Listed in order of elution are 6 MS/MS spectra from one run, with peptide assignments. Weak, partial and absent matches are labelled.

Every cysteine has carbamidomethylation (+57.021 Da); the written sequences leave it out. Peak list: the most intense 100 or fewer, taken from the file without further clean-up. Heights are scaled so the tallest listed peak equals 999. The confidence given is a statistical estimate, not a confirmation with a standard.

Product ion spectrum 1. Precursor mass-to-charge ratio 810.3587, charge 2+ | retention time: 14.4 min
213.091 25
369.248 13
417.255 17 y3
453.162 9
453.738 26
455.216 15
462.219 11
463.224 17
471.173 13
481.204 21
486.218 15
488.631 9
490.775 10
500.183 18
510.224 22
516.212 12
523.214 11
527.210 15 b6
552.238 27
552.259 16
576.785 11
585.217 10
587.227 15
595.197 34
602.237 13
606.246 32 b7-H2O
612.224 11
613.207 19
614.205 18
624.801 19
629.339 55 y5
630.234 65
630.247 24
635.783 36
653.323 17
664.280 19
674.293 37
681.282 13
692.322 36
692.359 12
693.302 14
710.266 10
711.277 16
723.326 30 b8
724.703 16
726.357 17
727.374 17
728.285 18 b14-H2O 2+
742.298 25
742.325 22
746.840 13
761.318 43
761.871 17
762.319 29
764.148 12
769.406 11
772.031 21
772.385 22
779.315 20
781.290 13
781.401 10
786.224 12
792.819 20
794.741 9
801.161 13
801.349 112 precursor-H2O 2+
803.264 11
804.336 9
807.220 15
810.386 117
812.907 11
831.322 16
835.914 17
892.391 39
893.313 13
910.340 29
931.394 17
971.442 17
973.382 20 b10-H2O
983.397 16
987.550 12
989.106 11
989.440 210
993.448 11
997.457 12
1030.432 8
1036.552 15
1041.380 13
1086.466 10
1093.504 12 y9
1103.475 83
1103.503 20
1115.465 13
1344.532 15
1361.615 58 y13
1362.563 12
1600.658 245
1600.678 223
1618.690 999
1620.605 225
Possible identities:
1. EEGGPGPVST(ph)PDNRK (prob. 0.60)
2. EEGGPGPVS(ph)TPDNRK (prob. 0.30)
The doubt is over which residue is modified.

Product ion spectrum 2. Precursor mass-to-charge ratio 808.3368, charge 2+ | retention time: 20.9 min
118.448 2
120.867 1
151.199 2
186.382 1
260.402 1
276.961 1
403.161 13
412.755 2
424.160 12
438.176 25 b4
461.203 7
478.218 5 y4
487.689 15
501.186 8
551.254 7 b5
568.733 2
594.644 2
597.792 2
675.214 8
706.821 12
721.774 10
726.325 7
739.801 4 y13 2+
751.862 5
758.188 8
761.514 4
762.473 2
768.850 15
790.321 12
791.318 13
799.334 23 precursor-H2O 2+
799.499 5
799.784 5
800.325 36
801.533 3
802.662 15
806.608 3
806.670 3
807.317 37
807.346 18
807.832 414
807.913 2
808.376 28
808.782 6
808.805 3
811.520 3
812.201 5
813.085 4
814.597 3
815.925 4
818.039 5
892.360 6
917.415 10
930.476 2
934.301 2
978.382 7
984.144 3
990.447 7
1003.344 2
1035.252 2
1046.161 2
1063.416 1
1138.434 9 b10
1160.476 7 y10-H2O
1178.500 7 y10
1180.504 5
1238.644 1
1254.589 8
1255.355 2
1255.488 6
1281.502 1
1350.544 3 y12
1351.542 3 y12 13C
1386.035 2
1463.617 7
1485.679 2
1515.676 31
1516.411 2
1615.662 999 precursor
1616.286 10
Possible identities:
1. HQGDLS(ph)SGYLDDTK (prob. 0.20)
2. HQGDLSS(ph)GYLDDTK (prob. 0.15)
3. HQGDLSSGY(ph)LDDTK (prob. 0.10)
4. HQGDLSSGYLDDT(ph)K (prob. 0.10)
The doubt is over which residue is modified.

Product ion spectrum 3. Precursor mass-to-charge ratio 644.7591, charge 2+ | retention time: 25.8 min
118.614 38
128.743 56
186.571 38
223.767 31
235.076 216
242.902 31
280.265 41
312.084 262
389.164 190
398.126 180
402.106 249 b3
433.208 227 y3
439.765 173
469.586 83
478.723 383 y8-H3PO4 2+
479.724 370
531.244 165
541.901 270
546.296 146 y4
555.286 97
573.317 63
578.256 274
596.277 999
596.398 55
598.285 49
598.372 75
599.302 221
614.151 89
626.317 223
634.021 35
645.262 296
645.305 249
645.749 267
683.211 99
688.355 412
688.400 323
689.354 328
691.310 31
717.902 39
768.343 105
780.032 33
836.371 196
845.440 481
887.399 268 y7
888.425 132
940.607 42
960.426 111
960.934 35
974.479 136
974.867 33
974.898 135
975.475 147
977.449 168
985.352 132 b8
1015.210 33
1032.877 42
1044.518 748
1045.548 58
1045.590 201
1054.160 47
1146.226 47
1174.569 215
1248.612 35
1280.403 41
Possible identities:
1. AYS(ph)PEDLEER (prob. 0.85)
Calculated mass: 1287.5020 Da
Mass error: +1.3 ppm
Order not fixed by the main ion series: A1-S3, P4-D6, E9-R10

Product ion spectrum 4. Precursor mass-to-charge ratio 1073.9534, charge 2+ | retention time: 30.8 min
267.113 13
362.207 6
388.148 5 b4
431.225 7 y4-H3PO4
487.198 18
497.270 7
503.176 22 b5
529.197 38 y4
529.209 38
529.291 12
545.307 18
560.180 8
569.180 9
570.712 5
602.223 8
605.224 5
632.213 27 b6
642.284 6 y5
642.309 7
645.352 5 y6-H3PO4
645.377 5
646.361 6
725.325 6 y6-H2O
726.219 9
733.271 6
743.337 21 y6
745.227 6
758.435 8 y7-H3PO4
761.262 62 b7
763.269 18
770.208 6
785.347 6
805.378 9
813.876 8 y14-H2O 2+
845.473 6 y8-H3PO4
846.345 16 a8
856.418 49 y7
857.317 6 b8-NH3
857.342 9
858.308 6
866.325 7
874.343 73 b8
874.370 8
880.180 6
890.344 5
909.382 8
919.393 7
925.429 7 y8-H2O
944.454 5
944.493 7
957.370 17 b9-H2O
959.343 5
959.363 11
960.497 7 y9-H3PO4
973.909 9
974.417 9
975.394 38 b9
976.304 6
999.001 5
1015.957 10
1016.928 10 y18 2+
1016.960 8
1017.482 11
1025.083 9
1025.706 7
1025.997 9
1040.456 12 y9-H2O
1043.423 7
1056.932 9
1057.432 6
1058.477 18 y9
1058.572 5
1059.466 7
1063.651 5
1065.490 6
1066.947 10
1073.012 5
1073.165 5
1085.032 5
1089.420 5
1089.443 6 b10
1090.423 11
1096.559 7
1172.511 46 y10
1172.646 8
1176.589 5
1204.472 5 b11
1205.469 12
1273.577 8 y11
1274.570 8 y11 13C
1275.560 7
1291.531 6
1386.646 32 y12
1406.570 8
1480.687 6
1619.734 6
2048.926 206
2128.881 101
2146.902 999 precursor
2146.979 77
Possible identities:
1. NSADDEELTNDSLTLSQS(ph)K (prob. 0.65)
2. NSADDEELTNDSLTLS(ph)QSK (prob. 0.30)
The doubt is over which residue is modified.

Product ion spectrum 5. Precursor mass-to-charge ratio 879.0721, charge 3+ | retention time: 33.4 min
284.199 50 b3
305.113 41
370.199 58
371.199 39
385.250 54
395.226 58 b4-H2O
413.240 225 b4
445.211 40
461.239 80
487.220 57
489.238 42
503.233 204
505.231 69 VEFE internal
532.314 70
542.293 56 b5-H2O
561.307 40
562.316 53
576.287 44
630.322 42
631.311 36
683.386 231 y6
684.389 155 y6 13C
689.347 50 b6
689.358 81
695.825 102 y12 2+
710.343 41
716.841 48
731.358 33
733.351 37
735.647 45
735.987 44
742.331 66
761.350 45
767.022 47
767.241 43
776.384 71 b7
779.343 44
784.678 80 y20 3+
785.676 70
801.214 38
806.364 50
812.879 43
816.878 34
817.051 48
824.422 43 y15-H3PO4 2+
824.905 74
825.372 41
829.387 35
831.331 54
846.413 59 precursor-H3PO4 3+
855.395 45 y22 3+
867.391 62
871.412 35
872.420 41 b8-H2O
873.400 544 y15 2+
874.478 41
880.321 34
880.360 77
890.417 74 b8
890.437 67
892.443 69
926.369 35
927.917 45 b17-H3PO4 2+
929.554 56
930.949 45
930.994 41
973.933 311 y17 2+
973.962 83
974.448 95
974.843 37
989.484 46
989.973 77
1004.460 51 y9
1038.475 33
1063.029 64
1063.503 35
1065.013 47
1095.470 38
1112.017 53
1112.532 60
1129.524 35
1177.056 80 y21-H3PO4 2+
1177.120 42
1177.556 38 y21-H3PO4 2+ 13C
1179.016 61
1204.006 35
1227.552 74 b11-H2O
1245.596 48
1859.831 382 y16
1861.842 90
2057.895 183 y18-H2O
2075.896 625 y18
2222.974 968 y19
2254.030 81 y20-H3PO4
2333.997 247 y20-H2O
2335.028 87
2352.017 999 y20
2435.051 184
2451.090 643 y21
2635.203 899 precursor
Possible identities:
1. ALVEFESNPEETREPGS(ph)PPSVQR (prob. 0.99)
Calculated mass: 2634.1963 Da
Mass error: -0.7 ppm
Order not fixed by the main ion series: P9-E11, T12-E14, P15-S17, P18-R23

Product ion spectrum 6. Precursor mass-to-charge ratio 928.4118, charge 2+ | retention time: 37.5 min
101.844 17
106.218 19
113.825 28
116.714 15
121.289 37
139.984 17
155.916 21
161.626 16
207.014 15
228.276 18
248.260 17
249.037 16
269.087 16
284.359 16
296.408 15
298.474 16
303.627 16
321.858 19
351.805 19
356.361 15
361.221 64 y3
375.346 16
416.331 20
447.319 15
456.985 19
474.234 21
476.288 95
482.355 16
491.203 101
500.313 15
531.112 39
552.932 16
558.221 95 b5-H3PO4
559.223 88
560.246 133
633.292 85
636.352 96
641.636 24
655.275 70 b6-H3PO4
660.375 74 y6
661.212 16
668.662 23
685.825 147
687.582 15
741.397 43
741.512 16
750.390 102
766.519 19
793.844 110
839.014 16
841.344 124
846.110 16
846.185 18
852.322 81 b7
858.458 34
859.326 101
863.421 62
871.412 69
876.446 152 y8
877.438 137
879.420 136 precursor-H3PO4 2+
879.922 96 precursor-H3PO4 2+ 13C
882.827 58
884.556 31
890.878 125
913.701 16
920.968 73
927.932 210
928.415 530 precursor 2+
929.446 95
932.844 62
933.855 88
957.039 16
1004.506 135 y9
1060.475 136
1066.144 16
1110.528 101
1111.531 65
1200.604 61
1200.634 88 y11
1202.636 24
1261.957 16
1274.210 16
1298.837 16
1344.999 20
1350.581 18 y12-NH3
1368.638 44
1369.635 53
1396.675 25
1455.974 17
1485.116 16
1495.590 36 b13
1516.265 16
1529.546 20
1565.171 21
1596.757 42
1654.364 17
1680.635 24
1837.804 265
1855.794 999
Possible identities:
1. MEDIS(ph)PVQTDALDSVR (prob. 0.90)
Calculated mass: 1854.8071 Da
Mass error: +1.1 ppm
Order not fixed by the main ion series: M1-S5, P6-V7, T9-D10, A11-D13, S14-R16

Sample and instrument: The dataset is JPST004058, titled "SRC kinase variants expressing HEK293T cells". The sample analysed here came from Homo sapiens. Experimental condition: strain: HEK293T; material: cell lysate; extract: TiO2 phosphopeptide enrichment. Digestion was done with trypsin.